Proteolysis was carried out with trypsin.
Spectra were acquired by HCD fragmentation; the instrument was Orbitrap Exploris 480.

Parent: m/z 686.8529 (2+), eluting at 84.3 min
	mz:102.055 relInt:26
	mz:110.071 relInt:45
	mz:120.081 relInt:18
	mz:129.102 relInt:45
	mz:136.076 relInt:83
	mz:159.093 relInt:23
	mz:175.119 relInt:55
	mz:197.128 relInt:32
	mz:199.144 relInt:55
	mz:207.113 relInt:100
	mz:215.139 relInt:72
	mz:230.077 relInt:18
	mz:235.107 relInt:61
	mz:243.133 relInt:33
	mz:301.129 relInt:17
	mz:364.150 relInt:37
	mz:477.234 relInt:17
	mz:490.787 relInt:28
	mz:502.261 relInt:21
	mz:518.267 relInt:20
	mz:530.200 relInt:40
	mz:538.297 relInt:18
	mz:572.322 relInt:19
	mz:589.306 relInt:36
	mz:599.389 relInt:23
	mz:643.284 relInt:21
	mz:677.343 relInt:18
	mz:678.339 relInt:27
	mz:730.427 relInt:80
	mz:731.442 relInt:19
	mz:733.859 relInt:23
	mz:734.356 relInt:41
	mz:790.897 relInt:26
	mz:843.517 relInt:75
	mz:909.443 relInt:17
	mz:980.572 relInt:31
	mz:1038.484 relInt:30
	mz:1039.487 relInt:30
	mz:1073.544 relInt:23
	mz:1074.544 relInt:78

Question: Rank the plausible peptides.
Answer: NDYHIMTLPLR
Certainty: 0.99

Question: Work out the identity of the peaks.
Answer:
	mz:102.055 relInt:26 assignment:?
	mz:110.071 relInt:45 assignment:immonium H
	mz:120.081 relInt:18 assignment:?
	mz:129.102 relInt:45 assignment:?
	mz:136.076 relInt:83 assignment:immonium Y
	mz:159.093 relInt:23 assignment:?
	mz:175.119 relInt:55 assignment:y1
	mz:197.128 relInt:32 assignment:?
	mz:199.144 relInt:55 assignment:?
	mz:207.113 relInt:100 assignment:?
	mz:215.139 relInt:72 assignment:?
	mz:230.077 relInt:18 assignment:b2
	mz:235.107 relInt:61 assignment:?
	mz:243.133 relInt:33 assignment:?
	mz:301.129 relInt:17 assignment:?
	mz:364.150 relInt:37 assignment:?
	mz:477.234 relInt:17 assignment:?
	mz:490.787 relInt:28 assignment:y8²⁺
	mz:502.261 relInt:21 assignment:?
	mz:518.267 relInt:20 assignment:?
	mz:530.200 relInt:40 assignment:b4
	mz:538.297 relInt:18 assignment:?
	mz:572.322 relInt:19 assignment:y9²⁺
	mz:589.306 relInt:36 assignment:?
	mz:599.389 relInt:23 assignment:y5
	mz:643.284 relInt:21 assignment:b5
	mz:677.343 relInt:18 assignment:?
	mz:678.339 relInt:27 assignment:prec-NH3²⁺
	mz:730.427 relInt:80 assignment:y6
	mz:731.442 relInt:19 assignment:?
	mz:733.859 relInt:23 assignment:?
	mz:734.356 relInt:41 assignment:?
	mz:790.897 relInt:26 assignment:?
	mz:843.517 relInt:75 assignment:y7
	mz:909.443 relInt:17 assignment:?
	mz:980.572 relInt:31 assignment:y8
	mz:1038.484 relInt:30 assignment:?
	mz:1039.487 relInt:30 assignment:?
	mz:1073.544 relInt:23 assignment:?
	mz:1074.544 relInt:78 assignment:?

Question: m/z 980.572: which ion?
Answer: Ion: y8. m/z: 980.572. Corresponds to the last 8 residues (HIMTLPLR), charge 1+.

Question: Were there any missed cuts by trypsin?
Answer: No missed sites.

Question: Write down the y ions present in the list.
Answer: y1, y5, y6, y7, y8 and y9.

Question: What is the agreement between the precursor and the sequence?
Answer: The calculated m/z equals 686.8557; accordingly, the error equals -4.1 ppm.